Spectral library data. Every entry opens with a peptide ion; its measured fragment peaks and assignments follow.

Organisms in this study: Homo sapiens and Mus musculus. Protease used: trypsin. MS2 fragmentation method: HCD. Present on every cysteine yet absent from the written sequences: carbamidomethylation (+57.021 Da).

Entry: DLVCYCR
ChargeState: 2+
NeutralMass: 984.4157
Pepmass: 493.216
mass_to_charge: [102.055,105.066,117.102,120.081,129.103,130.087,133.043,136.076,141.102,143.118,147.113,156.102,175.120,183.113,185.165,197.128,201.124,215.139,216.097,216.342,216.368,229.118,235.107,235.144,260.107,263.139,296.105,303.409,318.122,335.148,481.185,498.214,611.278,616.365,641.217,658.244,724.367,757.312,771.441,784.457]
h: [4,3,6,18,11,9,7,31,6,6,9,3,17,8,4,3,100,4,3,4,17,45,5,7,6,4,5,5,9,5,3,22,4,3,4,63,6,40,4,5]
ion: [null,null,null,null,null,null,"imm C(cam)","imm Y",null,null,null,null,"y1",null,null,null,"a2",null,null,null,null,"b2",null,null,"VC internal",null,null,null,"y2-NH3","y2","y3-NH3","y3",null,null,"y4-NH3","y4",null,"y5",null,null]
Probability: 99%